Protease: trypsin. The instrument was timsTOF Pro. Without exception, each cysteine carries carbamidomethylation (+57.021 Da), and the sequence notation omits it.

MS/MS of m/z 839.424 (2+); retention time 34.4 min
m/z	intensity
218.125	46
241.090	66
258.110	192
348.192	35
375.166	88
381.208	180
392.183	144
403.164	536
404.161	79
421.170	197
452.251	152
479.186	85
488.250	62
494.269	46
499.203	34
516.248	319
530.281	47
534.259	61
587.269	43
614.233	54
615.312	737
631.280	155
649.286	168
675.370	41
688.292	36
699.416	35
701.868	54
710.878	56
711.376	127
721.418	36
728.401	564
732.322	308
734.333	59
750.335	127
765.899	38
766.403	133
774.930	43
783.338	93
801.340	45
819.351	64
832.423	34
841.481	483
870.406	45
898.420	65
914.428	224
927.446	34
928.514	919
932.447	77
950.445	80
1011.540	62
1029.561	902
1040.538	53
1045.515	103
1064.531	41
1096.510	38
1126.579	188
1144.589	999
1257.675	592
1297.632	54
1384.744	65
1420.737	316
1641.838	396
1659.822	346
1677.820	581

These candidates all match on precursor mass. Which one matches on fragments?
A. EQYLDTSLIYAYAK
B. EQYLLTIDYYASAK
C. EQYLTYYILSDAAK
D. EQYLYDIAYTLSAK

Answer A: EQYLDTSLIYAYAK.

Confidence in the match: 99%
Annotated peaks:
- b2, 258.110
- int(IYA), 348.192
- y3, 381.208
- int(YLD), 392.183
- b3-18, 403.164
- b3, 421.170
- y4, 452.251
- b4-18, 516.248
- b4, 534.259
- y5, 615.312
- b5-18, 631.280
- b5, 649.286
- y12-18^2+, 701.868
- y12^2+, 710.878
- y6-17, 711.376
- y6, 728.401
- b6-18, 732.322
- b6, 750.335
- y13-18^2+, 765.899
- b7-18, 819.351
- y7, 841.481
- y8, 928.514
- b8-18, 932.447
- b8, 950.445
- y9-18, 1011.540
- y9, 1029.561
- b9-18, 1045.515
- y10-18, 1126.579
- y10, 1144.589
- y11, 1257.675
- b11, 1297.632
- y12, 1420.737